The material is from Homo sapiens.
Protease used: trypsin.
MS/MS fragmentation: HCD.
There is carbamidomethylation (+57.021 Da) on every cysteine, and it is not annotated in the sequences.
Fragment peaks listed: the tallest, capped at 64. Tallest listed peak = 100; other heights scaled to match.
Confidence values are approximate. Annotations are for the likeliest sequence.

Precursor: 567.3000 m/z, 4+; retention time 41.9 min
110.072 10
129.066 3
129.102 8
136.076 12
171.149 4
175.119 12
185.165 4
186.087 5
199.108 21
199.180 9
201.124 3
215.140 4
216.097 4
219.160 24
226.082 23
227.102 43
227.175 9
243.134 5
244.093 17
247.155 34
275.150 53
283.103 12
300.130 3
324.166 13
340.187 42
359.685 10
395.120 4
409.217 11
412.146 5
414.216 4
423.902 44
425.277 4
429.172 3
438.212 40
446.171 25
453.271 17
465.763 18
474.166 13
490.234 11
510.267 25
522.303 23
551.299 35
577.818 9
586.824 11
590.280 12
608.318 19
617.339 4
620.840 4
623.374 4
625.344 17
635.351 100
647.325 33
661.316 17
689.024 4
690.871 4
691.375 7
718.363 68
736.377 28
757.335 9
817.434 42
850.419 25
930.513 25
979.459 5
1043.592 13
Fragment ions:
175.12	y1+ +R
510.27	y4+ +AYT
647.33	y5+ +H
324.17	y5++
718.36	y6+ +A
359.69	y6++
817.43	y7+ +V
409.22	y7++
930.51	y8+ +L
465.76	y8++
1043.59	y9+ +L
522.30	y9++
586.82	y10++ +E
635.35	y11++ +P
423.90	y11+++
577.82	y10-H2O++
690.87	y12-H2O++
275.15	b2-H2O+
438.21	b3-H2O+
551.30	b4-H2O+
608.32	b5-H2O+
736.38	b6-H2O+
850.42	b7-H2O+
979.46	b8-H2O+
490.23	b8-H2O++
186.09	internal-GQ
199.11	internal-EP-CO
199.18	internal-LL-CO
215.14	internal-EL-CO
216.10	internal-NE-CO
226.08	internal-NE-H2O
227.10	internal-EP
227.18	internal-LL
243.13	internal-EL
244.09	internal-NE
300.13	internal-GQN
340.19	internal-PEL
414.22	internal-HYI
429.17	internal-GQNE
453.27	internal-PELL
623.37	internal-PELLVA
110.07	Imm-H
136.08	Imm-Y
Proposed peptides:
1. (+42.01)-IHYIGQNEPELLVAHAYTR | 0.90
Mods: acetylation on the N-terminus
Chemical formula: C103H156N28O30
Precursor mass error: +7.3 ppm
Explained intensity: 81%
Source protein: Heme oxygenase 2 (HMOX2, P30519)
Location: 138-156
Neutral mass: 2265.171 Da
Stretches of unproven order: I1-E8, A16-T18